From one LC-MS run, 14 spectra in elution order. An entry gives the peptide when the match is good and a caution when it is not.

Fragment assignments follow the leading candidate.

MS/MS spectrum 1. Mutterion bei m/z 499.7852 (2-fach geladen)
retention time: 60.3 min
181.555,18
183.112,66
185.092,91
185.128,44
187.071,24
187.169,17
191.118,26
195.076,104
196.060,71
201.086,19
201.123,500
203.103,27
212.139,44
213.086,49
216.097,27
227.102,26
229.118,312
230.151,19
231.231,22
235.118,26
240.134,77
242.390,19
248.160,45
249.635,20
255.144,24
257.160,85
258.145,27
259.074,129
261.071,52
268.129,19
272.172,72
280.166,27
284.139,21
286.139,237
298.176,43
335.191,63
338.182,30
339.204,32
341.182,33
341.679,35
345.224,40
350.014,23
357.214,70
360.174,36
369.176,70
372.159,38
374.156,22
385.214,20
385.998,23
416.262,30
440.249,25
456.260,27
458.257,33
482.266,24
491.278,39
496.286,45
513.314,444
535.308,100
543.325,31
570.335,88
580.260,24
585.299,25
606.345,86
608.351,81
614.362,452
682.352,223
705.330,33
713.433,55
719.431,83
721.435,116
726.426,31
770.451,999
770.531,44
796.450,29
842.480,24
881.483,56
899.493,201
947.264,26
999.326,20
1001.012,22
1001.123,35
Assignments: internal EG = 187.071 | a2+ = 201.123 | b2+ = 229.118 | internal PAA = 240.134 | y5++ = 257.160 | a3+ = 258.145 | b3-H2O+ = 268.129 | internal VTP-H2O = 280.166 | b3+ = 286.139 | internal VTP = 298.176 | internal PAAV = 339.204 | internal TPAA = 341.182 | y3+ = 345.224 | y4+ = 416.262 | y5-NH3+ = 496.286 | y5+ = 513.314 | y6+ = 614.362 | y7+ = 713.433 | y8+ = 770.451 | y9-H2O+ = 881.483 | y9+ = 899.493
Top hit: VEGVTPAAVR
Est. probability: 99%
Close rivals: none in contention
Probably mixed in: EM(ox)LASLSTK, 2+, precursor 498.26. Ions: y2+ = 248.160 | y3+ = 335.191 | y5+ = 535.308 | y6+ = 606.345 | y7+ = 719.431

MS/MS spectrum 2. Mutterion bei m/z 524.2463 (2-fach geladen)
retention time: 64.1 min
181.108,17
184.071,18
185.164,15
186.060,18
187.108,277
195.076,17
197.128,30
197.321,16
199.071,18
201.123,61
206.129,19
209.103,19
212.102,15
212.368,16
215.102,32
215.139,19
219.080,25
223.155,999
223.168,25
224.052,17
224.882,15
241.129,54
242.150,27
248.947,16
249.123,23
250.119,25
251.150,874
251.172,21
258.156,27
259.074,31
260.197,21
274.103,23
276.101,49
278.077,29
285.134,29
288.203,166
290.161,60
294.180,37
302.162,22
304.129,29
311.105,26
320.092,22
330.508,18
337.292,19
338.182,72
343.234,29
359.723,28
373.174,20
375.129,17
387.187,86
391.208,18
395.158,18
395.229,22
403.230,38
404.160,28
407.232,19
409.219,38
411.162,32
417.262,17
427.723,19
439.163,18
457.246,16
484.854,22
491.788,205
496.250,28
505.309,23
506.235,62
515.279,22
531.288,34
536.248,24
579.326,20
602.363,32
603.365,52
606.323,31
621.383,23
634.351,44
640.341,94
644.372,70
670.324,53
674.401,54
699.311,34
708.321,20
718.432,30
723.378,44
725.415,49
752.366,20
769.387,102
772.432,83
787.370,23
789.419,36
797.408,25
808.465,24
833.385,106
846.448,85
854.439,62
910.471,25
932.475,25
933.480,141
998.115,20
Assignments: a2+ = 187.108 | b2+ = 215.102 | y2+ = 294.180 | y3+ = 395.229 | y5-CH4SO+ = 606.323 | y5+ = 670.324 | y6-CH4SO+ = 769.387 | y6+ = 833.385
Top hit: DVYM(ox)QTFK
Est. probability: 90%
Close rivals: none in contention

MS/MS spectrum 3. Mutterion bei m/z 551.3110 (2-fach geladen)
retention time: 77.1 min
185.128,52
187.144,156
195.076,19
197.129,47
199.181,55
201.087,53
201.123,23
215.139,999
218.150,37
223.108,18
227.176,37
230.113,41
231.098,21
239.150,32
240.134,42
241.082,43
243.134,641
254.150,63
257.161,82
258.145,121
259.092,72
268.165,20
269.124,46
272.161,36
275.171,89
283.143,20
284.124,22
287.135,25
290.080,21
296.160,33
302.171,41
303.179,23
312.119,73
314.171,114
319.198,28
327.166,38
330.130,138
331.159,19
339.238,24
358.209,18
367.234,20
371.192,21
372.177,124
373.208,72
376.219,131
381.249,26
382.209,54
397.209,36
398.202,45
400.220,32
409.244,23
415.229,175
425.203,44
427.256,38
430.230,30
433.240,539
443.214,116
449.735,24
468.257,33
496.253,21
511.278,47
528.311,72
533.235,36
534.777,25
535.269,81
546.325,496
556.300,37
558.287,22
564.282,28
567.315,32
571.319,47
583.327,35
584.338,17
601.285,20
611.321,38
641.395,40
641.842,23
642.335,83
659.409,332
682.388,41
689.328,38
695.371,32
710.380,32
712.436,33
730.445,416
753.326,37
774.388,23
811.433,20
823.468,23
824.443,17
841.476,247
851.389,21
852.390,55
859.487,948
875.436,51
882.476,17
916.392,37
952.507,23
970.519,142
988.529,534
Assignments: internal AL = 185.128 | internal LL-CO = 199.181 | internal EA = 201.087 | a2+ = 215.139 | internal LL = 227.176 | internal TQ = 230.113 | internal EE-CO = 231.098 | internal EE-H2O = 241.082 | b2+ = 243.134 | internal LGT-H2O = 254.150 | y2-H2O+ = 257.161 | y2-NH3+ = 258.145 | internal EE = 259.092 | internal GTQ-H2O = 269.124 | internal LGT = 272.161 | y2+ = 275.171 | internal GTQ = 287.135 | internal EAL-H2O = 296.160 | internal EEA-H2O = 312.119 | internal EAL = 314.171 | internal EEA = 330.130 | y3-H2O+ = 358.209 | b3+ = 372.177 | y3+ = 376.219 | internal LGTQ = 400.220 | y4-H2O+ = 415.229 | b4-H2O+ = 425.203 | internal EALL = 427.256 | y4+ = 433.240 | b4+ = 443.214 | y5-H2O+ = 528.311 | y5+ = 546.325 | b5+ = 556.300 | y6-H2O+ = 641.395 | y6+ = 659.409 | y7-H2O+ = 712.436 | y7+ = 730.445 | y8-H2O+ = 841.476 | y8+ = 859.487 | y9-H2O+ = 970.519 | y9+ = 988.529
Top hit: IEEALLGTQK
Est. probability: 99%
Close rivals: none in contention

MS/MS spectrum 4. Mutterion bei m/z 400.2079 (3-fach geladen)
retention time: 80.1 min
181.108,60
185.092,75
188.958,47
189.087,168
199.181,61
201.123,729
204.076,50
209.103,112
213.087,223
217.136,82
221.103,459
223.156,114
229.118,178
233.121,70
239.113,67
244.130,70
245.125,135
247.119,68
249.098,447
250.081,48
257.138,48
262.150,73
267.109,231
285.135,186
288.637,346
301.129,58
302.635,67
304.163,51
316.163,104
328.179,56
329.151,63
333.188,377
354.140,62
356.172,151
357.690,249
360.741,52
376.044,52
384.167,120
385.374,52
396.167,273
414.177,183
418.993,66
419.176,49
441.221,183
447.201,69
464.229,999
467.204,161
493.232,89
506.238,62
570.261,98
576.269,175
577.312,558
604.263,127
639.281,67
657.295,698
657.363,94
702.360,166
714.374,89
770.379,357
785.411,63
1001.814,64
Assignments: b2+ = 201.123 | y2+ = 304.163 | y5++ = 329.151 | internal SEH = 354.140 | y3+ = 441.221 | y4+ = 570.261 | y5-H2O+ = 639.281 | y5+ = 657.295 | y6+ = 770.379
Top hit: SLDLISEHER
Est. probability: 99%
Close rivals: none in contention
Probably mixed in: EHFAHLMASR, 3+, precursor 400.20. Ions: y2+ = 262.150 | b2+ = 267.109 | y3+ = 333.188 | b3+ = 414.177 | y4+ = 464.229 | y5+ = 577.312 | y6+ = 714.374 | y7+ = 785.411

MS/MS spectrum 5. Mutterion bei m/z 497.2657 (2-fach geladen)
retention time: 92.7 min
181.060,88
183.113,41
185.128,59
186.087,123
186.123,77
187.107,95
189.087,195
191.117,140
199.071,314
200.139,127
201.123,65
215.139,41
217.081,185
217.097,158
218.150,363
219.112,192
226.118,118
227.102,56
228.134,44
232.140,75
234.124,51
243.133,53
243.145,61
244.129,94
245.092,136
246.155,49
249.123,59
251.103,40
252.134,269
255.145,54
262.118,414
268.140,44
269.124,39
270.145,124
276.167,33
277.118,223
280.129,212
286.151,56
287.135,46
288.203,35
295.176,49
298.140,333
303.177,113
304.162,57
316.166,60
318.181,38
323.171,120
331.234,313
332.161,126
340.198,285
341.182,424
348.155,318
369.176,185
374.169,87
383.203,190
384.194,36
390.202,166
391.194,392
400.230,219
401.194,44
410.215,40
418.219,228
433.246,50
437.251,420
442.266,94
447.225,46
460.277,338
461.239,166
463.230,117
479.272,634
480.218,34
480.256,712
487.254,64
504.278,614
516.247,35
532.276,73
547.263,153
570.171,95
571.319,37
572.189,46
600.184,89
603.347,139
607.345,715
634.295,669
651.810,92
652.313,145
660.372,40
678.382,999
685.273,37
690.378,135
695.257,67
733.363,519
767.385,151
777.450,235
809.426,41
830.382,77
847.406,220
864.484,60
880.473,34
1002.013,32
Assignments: a2+ = 189.087 | b2-H2O+ = 199.071 | y2-H2O+ = 200.139 | y2-NH3+ = 201.123 | b2+ = 217.081 | y2+ = 218.150 | b3-H2O+ = 298.140 | internal VAF = 318.181 | y3+ = 331.234 | internal AFE = 348.155 | b4-H2O+ = 369.176 | internal FEL = 390.202 | y4-H2O+ = 442.266 | internal VAFE = 447.225 | y4+ = 460.277 | internal AFEL = 461.239 | b5-H2O+ = 516.247 | y5+ = 607.345 | y6-H2O+ = 660.372 | y6+ = 678.382 | y7+ = 777.450 | y8+ = 864.484
Top hit: ESVAFELAK
Est. probability: 99%
Close rivals: none in contention

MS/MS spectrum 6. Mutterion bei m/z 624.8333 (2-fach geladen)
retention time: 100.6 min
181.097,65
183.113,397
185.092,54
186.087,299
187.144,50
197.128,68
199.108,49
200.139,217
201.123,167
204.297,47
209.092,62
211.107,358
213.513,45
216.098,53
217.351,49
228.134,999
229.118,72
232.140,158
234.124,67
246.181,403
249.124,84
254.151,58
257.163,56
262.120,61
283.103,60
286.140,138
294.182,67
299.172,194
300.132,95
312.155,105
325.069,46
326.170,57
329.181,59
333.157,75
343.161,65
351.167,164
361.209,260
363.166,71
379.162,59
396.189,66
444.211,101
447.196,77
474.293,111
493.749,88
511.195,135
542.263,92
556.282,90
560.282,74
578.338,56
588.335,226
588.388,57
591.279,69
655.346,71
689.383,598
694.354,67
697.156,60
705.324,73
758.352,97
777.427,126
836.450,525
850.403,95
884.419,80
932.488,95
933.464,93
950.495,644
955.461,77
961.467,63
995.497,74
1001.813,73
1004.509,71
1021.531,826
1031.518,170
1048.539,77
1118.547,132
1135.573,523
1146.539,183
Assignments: internal NA = 186.087 | a2+ = 200.139 | internal LD-CO = 201.123 | b2-NH3+ = 211.107 | internal TN = 216.098 | b2+ = 228.134 | internal LD = 229.118 | internal NF-CO = 234.124 | y2+ = 246.181 | internal FT = 249.124 | internal NF = 262.120 | b3+ = 299.172 | internal NAN = 300.132 | internal TNL = 329.181 | internal ANF = 333.157 | internal NLD = 343.161 | y3+ = 361.209 | internal NFT = 363.166 | b4-NH3+ = 396.189 | internal TNLD = 444.211 | internal NANF = 447.196 | y4+ = 474.293 | b5+ = 560.282 | y5+ = 588.335 | y6+ = 689.383 | b7-NH3+ = 758.352 | y7+ = 836.450 | y8-H2O+ = 932.488 | y8-NH3+ = 933.464 | y8+ = 950.495 | y9-NH3+ = 1004.509 | y9+ = 1021.531 | y10-NH3+ = 1118.547 | y10+ = 1135.573
Top hit: INANFTNLDVK
Est. probability: 99%
Close rivals: none in contention

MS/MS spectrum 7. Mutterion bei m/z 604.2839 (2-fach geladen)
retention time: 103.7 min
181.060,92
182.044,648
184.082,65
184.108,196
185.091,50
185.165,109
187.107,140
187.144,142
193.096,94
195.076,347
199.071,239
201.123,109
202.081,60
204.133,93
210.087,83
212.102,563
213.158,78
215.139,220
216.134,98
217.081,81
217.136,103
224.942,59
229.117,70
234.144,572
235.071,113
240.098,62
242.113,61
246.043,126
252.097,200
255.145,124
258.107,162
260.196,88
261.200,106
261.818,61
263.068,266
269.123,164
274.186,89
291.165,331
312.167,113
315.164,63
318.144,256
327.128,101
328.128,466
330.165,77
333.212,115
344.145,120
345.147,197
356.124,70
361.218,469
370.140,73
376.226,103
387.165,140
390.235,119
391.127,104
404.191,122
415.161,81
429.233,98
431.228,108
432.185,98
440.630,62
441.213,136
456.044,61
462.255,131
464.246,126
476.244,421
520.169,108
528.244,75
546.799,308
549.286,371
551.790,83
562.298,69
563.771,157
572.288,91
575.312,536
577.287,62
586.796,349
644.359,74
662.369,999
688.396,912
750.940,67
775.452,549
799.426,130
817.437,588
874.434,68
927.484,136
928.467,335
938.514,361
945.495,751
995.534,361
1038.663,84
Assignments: b2-CH4SO+ = 199.071 | a2+ = 235.071 | b2+ = 263.068 | y2+ = 274.186 | b3-CH4SO+ = 327.128 | y3+ = 361.218 | b3+ = 391.127 | y8-H2O++ = 464.246 | y4+ = 476.244 | b4+ = 520.169 | y5+ = 575.312 | y6+ = 688.396 | y7-H2O+ = 799.426 | y7+ = 817.437 | y8-H2O+ = 927.484 | y8-NH3+ = 928.467 | y8+ = 945.495
Top hit: DM(ox)QELVDSVR
Est. probability: 99%
Close rivals: none in contention
Probably mixed in: NPGYILSEVSK, 2+, precursor 603.82. Ions: b2+ = 212.102 | y2+ = 234.144 | b3+ = 269.123 | y3+ = 333.212 | b4+ = 432.185 | y4+ = 462.255 | y5+ = 549.286 | y6+ = 662.369 | y7+ = 775.452 | y8+ = 938.514 | y9+ = 995.534

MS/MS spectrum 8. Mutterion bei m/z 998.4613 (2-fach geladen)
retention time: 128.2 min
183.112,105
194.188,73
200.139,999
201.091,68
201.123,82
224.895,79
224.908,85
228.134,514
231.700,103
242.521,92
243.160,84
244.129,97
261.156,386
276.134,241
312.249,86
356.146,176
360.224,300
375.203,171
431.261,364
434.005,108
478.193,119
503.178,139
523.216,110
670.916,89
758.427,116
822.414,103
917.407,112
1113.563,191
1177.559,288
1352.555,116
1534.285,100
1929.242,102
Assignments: a2+ = 200.139 | b2+ = 228.134 | y2-NH3+ = 244.129 | y2+ = 261.156 | internal FQ = 276.134 | internal PEE = 356.146 | y3+ = 360.224 | b3+ = 375.203 | y4+ = 431.261 | internal FQSD = 478.193 | internal PEEM(ox) = 503.178 | y7-CH4SO+ = 758.427 | y7+ = 822.414 | y10-CH4SO+ = 1113.563 | y10+ = 1177.559
Top hit: NIFQSDNPEEM(ox)MLAVNK
Est. probability: 55%
Close rivals: NIFQSDNPEEMM(ox)LAVNK - 30%
Same sequence; the site is what is uncertain.

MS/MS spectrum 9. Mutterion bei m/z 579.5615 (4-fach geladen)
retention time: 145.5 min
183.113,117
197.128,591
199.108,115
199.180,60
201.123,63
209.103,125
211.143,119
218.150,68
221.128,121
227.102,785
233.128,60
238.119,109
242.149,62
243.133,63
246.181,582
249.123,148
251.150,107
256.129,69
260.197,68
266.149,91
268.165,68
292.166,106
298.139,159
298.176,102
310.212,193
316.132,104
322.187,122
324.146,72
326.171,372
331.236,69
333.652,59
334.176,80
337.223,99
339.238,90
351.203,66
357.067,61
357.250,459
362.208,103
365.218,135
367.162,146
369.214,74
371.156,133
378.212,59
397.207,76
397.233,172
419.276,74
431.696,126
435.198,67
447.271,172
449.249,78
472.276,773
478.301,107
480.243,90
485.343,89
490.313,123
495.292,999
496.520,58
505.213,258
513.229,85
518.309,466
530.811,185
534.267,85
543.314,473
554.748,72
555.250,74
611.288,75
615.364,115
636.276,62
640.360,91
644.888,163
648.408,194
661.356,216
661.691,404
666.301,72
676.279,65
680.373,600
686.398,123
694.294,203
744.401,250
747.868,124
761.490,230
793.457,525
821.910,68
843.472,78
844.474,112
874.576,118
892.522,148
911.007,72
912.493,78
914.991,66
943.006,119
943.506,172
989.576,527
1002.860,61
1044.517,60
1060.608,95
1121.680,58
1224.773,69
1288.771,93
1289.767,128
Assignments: y2+ = 260.197 | b3+ = 334.176 | y3-H2O+ = 339.238 | y3+ = 357.250 | y4+ = 485.343 | y11++ = 644.888 | y5+ = 648.408 | y17+++ = 661.356 | y17+++ iso1 = 661.691 | y6+ = 761.490 | y7+ = 874.576 | y16-CH4SO++ = 911.007 | y16++ = 943.006 | y16++ iso1 = 943.506 | y11-CH4SO+ = 1224.773 | y11+ = 1288.771 | y11+ iso1 = 1289.767
Top hit: AVYPGTDWHPAM(ox)VLIYKPLK
Est. probability: 90%
Close rivals: none in contention

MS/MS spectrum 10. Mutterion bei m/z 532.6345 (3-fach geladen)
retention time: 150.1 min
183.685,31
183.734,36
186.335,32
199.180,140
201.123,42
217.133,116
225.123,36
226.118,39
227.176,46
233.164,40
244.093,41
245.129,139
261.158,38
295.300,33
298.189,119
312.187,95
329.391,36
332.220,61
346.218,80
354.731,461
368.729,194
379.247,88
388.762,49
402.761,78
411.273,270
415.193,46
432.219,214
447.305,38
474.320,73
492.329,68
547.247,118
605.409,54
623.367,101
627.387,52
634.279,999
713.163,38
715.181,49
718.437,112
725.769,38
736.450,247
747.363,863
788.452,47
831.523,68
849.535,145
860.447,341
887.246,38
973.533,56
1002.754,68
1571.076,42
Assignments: internal LL-CO = 199.180 | internal LS = 201.123 | internal PF-CO = 217.133 | internal LL = 227.176 | internal FL-CO = 233.164 | internal DQ = 244.093 | internal PF = 245.129 | internal FL = 261.158 | b5++ = 312.187 | b6++ = 368.729 | b3+ = 379.247 | y3-NH3+ = 415.193 | y3+ = 432.219 | y4+ = 547.247 | b5+ = 623.367 | y5+ = 634.279 | b6-H2O+ = 718.437 | b6+ = 736.450 | y6+ = 747.363 | b7-H2O+ = 831.523 | b7+ = 849.535 | y7+ = 860.447 | y8+ = 973.533
Top hit: HKLPFLLLSDQER
Est. probability: 99%
Close rivals: none in contention

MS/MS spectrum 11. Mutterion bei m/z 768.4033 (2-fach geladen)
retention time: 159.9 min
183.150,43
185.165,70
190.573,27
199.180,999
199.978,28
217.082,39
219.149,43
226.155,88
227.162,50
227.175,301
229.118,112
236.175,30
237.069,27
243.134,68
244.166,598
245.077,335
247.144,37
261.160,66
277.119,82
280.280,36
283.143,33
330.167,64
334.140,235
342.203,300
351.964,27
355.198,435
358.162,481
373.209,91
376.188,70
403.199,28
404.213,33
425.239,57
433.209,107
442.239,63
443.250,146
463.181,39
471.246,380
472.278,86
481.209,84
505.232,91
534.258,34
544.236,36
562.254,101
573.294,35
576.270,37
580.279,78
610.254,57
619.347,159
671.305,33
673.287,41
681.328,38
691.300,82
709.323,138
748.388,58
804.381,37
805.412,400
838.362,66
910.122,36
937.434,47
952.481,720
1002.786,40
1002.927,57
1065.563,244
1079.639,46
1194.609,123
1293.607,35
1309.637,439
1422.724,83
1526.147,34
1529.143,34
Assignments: a2+ = 199.180 | internal DE-CO = 217.082 | internal FV-CO = 219.149 | y2-H2O+ = 226.155 | b2+ = 227.175 | internal ID = 229.118 | internal EI = 243.134 | y2+ = 244.166 | internal DE = 245.077 | internal FV = 247.144 | internal IF = 261.160 | internal EF = 277.119 | internal FGE = 334.140 | b3+ = 342.203 | y3-H2O+ = 355.198 | internal IDE = 358.162 | y3+ = 373.209 | internal EFV = 376.188 | internal GEFV = 433.209 | a4+ = 443.250 | b4+ = 471.246 | y4+ = 472.278 | internal FGEF = 481.209 | internal DEIF = 505.232 | y5+ = 619.347 | y6+ = 748.388 | y7+ = 805.412 | y8+ = 952.481 | y9+ = 1065.563 | y10+ = 1194.609 | y11+ = 1309.637 | y12+ = 1422.724
Top hit: IIDEIFGEFVEPK
Est. probability: 99%
Close rivals: none in contention

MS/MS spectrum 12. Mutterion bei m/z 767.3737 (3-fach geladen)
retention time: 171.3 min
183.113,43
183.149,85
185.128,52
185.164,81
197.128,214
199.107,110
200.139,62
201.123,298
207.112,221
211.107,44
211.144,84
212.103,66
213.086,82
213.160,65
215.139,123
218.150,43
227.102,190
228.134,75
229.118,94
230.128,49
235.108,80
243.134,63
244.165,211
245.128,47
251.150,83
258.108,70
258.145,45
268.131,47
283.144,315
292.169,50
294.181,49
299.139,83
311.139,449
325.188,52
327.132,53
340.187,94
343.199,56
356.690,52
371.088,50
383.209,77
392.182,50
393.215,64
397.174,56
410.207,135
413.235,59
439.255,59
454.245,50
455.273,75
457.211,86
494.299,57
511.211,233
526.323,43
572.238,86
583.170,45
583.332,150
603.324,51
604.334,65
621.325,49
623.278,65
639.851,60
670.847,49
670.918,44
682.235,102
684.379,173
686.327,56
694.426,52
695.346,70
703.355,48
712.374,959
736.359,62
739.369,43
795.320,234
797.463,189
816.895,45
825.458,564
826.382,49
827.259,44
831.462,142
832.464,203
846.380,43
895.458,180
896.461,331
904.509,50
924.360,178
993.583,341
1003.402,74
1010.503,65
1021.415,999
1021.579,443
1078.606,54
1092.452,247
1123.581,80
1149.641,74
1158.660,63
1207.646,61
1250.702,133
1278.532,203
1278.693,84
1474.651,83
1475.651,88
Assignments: y2-H2O+ = 200.139 | a2+ = 201.123 | b2-H2O+ = 211.107 | y2+ = 218.150 | b2+ = 229.118 | b3+ = 392.182 | y4+ = 494.299 | y11++ = 670.847 | y13++ = 816.895 | y8-H2O+ = 1021.579
Top hit: DIYYLEYGEDRFIEYLAK
Est. probability: 90%
Close rivals: none in contention
Probably mixed in: FYVLNPIIDYM(ox)K, 2+, precursor 766.40. Ions: b2+ = 311.139 | b3+ = 410.207 | y3+ = 457.211 | y4+ = 572.238 | y7+ = 895.458

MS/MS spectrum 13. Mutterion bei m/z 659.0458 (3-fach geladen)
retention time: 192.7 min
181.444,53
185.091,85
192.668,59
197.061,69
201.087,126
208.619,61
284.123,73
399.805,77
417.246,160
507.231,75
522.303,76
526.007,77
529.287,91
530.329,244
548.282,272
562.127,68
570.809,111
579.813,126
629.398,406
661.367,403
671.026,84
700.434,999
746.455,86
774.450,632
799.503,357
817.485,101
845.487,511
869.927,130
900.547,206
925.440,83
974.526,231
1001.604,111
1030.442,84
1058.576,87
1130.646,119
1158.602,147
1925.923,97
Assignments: internal AE = 201.087 | b3-NH3++ = 208.619 | y3+ = 417.246 | b9-H2O++ = 529.287 | y4+ = 530.329 | b4+ = 548.282 | b10-H2O++ = 579.813 | y5+ = 629.398 | b5+ = 661.367 | y6+ = 700.434 | a6+ = 746.455 | b6+ = 774.450 | y7+ = 799.503 | b7+ = 845.487 | y8+ = 900.547 | b8+ = 974.526 | y9+ = 1001.604 | y10+ = 1130.646
Top hit: RIYDLLAETTVAVLLER
Est. probability: 99%
Close rivals: none in contention

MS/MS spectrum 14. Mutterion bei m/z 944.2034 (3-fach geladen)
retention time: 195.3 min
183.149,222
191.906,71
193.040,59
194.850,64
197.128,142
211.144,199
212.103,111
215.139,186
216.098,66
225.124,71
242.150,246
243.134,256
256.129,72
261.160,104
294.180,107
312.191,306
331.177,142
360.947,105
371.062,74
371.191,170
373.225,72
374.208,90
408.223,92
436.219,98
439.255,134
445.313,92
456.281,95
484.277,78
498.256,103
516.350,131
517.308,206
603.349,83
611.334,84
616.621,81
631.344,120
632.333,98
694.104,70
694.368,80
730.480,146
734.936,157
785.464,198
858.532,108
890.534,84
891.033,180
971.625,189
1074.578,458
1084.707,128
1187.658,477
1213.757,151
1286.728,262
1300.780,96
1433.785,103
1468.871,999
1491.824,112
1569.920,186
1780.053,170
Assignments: internal PI-CO = 183.149 | internal IT-H2O = 197.128 | internal PI = 211.144 | internal IT = 215.139 | internal LE-H2O = 225.124 | b3+ = 242.150 | internal LE = 243.134 | internal PAS = 256.129 | internal LF = 261.160 | internal PIT-H2O = 294.180 | internal PIT = 312.191 | b4+ = 371.191 | internal YPI = 374.208 | y4+ = 445.313 | a5+ = 456.281 | b5+ = 484.277 | internal PASEI = 498.256 | y5+ = 516.350 | a6+ = 603.349 | b6+ = 631.344 | y7+ = 730.480 | y14++ = 734.936 | y15++ = 785.464 | y8+ = 858.532 | y17++ = 890.534 | y9+ = 971.625 | y10+ = 1084.707 | y11+ = 1213.757 | y12+ = 1300.780 | y14+ = 1468.871 | y15+ = 1569.920 | y17+ = 1780.053
Top hit: AGLELFLGSYPITPASEILQTLAGLKK
Est. probability: 99%
Close rivals: none in contention

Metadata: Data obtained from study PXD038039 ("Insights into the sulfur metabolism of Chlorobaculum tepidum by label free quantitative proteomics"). Taxon: Chlorobaculum tepidum TLS. Conditions of this sample: material: whole cell lysate; time: 20 hours post incubation. Proteins were subjected to digestion with trypsin. Ions fragmented via HCD.